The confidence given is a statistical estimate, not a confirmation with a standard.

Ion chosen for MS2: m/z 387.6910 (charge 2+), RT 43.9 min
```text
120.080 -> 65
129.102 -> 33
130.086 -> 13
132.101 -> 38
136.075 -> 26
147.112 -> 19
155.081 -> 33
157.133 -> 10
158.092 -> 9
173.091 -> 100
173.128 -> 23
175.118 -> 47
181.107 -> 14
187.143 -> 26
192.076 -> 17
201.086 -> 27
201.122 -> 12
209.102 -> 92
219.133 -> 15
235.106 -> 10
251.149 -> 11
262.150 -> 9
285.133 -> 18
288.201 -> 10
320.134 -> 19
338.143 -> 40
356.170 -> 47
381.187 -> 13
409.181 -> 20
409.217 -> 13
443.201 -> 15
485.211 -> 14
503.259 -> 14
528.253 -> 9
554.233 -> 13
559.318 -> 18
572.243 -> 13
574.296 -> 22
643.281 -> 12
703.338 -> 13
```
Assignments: 120.080 = imm(F), 132.101 = y1, 173.091 = a2, 201.086 = b2, 201.122 = y2-18, 219.133 = y2, 320.134 = internal EAH-18, 338.143 = internal EAH, 356.170 = internal AHF, 381.187 = a4, 409.181 = b4, 443.201 = internal AHFS, 485.211 = internal EAHF, 503.259 = y4, 574.296 = y5, 643.281 = b6, 703.338 = y6
Call: AEAHFSL, probability 99%
Modifications: none
Formula: C35H51N9O11
Calculated monoisotopic mass: 773.3708 Da
Share of listed intensity explained: 50%
Bond coverage: 6 of 6
Neutral mass: 773.367 Da
Order not shown by the fragments: none

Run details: The specimen is from Mus musculus. Quadriceps lysate (1 mg protein) enriched on multiplexed kinase inhibitor beads, then reduced, alkylated and digested with trypsin; C18 cleanup; nanoLC C18 120-min gradient; Orbitrap data-dependent acquisition with HCD. Sample details: strain: C57BL/6J; material: quadriceps muscle; extract: multiplexed kinase inhibitor bead enrichment. The peptides come from proteins digested with trypsin. Instrument: Q Exactive HF, HCD.